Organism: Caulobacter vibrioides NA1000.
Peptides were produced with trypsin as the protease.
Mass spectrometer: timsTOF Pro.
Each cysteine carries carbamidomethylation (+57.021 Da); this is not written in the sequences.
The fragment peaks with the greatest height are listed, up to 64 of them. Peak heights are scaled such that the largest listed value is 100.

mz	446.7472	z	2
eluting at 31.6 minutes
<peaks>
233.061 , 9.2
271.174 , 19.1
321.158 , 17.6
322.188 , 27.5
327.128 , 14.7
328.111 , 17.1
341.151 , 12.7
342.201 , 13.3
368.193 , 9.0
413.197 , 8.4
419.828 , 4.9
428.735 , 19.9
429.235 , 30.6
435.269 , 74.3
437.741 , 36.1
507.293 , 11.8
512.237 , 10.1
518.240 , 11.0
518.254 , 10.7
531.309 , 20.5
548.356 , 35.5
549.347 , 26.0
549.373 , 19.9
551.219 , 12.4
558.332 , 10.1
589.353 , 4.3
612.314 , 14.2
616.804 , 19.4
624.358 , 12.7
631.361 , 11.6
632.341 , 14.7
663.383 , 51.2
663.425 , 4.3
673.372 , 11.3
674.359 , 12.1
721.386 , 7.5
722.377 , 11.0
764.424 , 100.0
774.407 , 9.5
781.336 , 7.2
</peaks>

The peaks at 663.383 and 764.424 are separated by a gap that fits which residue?
The gap is 101.041, which matches threonine (T), residue mass 101.048.

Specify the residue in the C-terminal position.
R, that is, arginine.

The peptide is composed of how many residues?
The peptide is 7 residues long.

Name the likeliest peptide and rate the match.
- QTDLIFR | near certain

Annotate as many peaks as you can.
y(2) (322.19), y(3) (435.27), y(4) (548.36), y(5) (663.38), y(6) (764.42), b(3)-H2O (327.13), b(3)-NH3 (328.11), p-H2O^2 (437.74), int DLI (342.20)

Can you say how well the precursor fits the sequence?
m/z (calc) = 446.7480; error = -1.8 ppm.

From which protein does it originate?
Nitropropane dioxygenase/trans-enoyl-CoA reductase family (CCNA_03085, A0A0H3CC85), residues 226 to 232.

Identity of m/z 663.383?
m/z 663.383 = y(5); the last 5 residues (DLIFR), charge 1+.